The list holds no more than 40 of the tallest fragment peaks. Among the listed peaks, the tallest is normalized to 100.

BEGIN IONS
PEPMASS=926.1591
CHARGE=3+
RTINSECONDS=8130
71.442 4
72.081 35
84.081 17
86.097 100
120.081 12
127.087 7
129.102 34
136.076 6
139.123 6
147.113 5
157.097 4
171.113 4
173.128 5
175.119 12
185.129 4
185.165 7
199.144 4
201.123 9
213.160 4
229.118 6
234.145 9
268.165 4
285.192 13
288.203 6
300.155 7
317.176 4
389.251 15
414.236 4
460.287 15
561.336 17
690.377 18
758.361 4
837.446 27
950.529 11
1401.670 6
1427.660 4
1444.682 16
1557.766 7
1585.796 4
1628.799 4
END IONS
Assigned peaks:
175.119: y1 +R
288.203: y2 +L
389.251: y3 +T
460.287: y4 +A
561.336: y5 +T
690.377: y6 +E
837.446: y7 +F
950.529: y8 +L
157.097: b1 +(carb)-I
285.192: b2 +K
414.236: b3 +E
1444.682: b12
1557.766: b13 +L
1628.799: b14 +A
268.165: b2-NH3
1427.660: b12-NH3
129.102: a1
171.113: int AV
173.128: int TV-CO
185.129: int LA
185.165: int VL-CO
199.144: int VV
201.123: int TV
213.160: int VL
229.118: int LD
300.155: int DLA
72.081: imm V
84.081: imm K-NH3
86.097: imm L/I
120.081: imm F
Putative peptide: (carb)-IKEDEDDKTVLDLAVVLFETATLR
How sure: moderate
Other contenders: IK(carb)EDEDDKTVLDLAVVLFETATLR [very weak]
Source protein: Endoplasmin (HSP90B1, P14625)
Position in protein: 701-724
Species: Homo sapiens

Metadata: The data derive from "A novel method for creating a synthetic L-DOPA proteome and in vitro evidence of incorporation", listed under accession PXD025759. Species of origin: Homo sapiens. The sample: strain: SH-SY5Y; material: cell lysate tryptic digest (pooled, untreated cells); treatment: tyrosinase conversion; dose: tyrosinase:peptide 1:1. Proteins were digested with trypsin. Which instrument? Q Exactive.